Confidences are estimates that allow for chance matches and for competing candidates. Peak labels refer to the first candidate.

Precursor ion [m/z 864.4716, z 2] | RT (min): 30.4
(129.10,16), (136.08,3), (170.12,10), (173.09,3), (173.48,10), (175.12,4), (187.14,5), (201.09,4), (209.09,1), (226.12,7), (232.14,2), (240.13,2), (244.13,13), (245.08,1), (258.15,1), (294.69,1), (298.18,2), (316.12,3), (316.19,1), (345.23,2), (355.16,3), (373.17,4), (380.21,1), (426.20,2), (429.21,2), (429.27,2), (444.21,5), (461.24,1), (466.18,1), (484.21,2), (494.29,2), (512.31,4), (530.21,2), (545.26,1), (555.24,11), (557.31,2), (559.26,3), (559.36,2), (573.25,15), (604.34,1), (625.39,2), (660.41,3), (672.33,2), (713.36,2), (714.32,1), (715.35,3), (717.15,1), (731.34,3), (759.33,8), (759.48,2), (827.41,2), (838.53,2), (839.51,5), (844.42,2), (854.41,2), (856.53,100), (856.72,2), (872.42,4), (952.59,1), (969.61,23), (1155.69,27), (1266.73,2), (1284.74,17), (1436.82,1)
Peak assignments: 175.12 y(1); 232.14 y(2); 345.23 y(3); 559.36 y(4); 660.41 y(5); 759.48 y(6); 856.53 y(7); 969.61 y(8); 1155.69 y(9); 1284.74 y(10); 201.09 b(2); 444.21 b(4); 573.25 b(5); 759.33 b(6); 872.42 b(7); 838.53 y(7)-H2O; 839.51 y(7)-NH3; 952.59 y(8)-NH3; 1266.73 y(10)-H2O; 426.20 b(4)-H2O; 555.24 b(5)-H2O; 854.41 b(7)-H2O; 173.09 a(2); 545.26 a(5); 731.34 a(6); 844.42 a(7); 240.13 internal KE-H2O; 244.13 internal DK; 245.08 internal ED; 258.15 internal KE; 298.18 internal PVT; 316.19 internal TK[+86.0368]; 355.16 internal EDK-H2O; 373.17 internal EDK; 429.21 internal EWI; 429.27 internal TK[+86.0368]L; 512.31 internal PVTK[+86.0368]; 559.26 internal DKEW; 625.39 internal PVTK[+86.0368]L
Assignment: AEDKEWIPVTK[+86.0368]LGR - fairly high
Precursor mass error: +1.9 ppm
Explained intensity: 78%
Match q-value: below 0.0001
Protein: Small ribosomal subunit protein uS5 (Rps2, P25444)
Residues: 55-68
Taxon: Mus musculus
Precursor neutral mass: 1726.929 Da
Order not fixed by the main ion series: A1-E2, D3-K4

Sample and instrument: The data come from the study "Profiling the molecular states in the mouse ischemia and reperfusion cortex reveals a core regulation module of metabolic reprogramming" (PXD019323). Species sampled: Mus musculus. The protein sample was treated with trypsin for digestion. Run on Q Exactive Plus, fragmented with HCD.